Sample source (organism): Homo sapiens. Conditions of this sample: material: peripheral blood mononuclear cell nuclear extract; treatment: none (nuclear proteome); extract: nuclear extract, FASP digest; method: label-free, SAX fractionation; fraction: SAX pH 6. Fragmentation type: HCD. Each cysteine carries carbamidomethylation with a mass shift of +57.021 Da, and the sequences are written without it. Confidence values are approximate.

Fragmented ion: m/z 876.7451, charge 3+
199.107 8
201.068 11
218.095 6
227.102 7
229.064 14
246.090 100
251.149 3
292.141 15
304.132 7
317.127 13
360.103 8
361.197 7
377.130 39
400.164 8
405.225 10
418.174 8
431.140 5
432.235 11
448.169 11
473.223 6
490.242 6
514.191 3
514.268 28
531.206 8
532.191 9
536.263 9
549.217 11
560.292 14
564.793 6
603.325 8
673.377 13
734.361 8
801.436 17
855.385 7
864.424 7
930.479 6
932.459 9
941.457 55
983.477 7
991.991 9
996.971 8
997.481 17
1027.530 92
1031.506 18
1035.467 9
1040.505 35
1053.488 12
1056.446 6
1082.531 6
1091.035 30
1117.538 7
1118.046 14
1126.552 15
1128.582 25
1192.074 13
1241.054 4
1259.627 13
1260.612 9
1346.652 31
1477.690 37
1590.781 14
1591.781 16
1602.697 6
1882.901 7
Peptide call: MNMATPTPGHIMSMTPEQLQAWR
Match probability: 99%
Elemental formula: C112H178N32O33S4 | Theoretical neutral mass: 2627.2117 Da | Mass error: +0.7 ppm | Intensity explained: 88% | Source protein: Splicing factor 3B subunit 1 (SF3B1, O75533) | Position in protein: 365-387 | Organism: Homo sapiens | Observed mass: 2627.213 Da | Residues the ladder does not order: M1-N2, P8-G9, W22-R23
Annotation:
int. TP 199.107
a2 218.095
int. PE 227.102
b2-NH3 229.064
b2 246.090
int. HI 251.149
int. PGH 292.141
int. MAT 304.132
int. NMA 317.127
b3-NH3 360.103
y2 361.197
b3 377.130
int. PGHI 405.225
int. NMAT 418.174
b4-NH3 431.140
y3 432.235
b4 448.169
int. PTPGH 490.242
y8²⁺ 514.268
b5-H2O 531.206
b5-NH3 532.191
int. PGHIM 536.263
b5 549.217
y4 560.292
y9²⁺ 564.793
int. PTPGHI 603.325
y5 673.377
y6 801.436
y14²⁺ 864.424
y7 930.479
y16-H2O²⁺ 932.459
y16²⁺ 941.457
y17-NH3²⁺ 983.477
y17²⁺ 991.991
y8 1027.530
y18-H2O²⁺ 1031.506
y18²⁺ 1040.505
y19-NH3²⁺ 1082.531
y19²⁺ 1091.035
y20-H2O²⁺ 1117.538
y20-NH3²⁺ 1118.046
y20²⁺ 1126.552
y9 1128.582
y21²⁺ 1192.074
y10 1259.627
y11 1346.652
y12 1477.690
y13 1590.781
y13 M+1 1591.781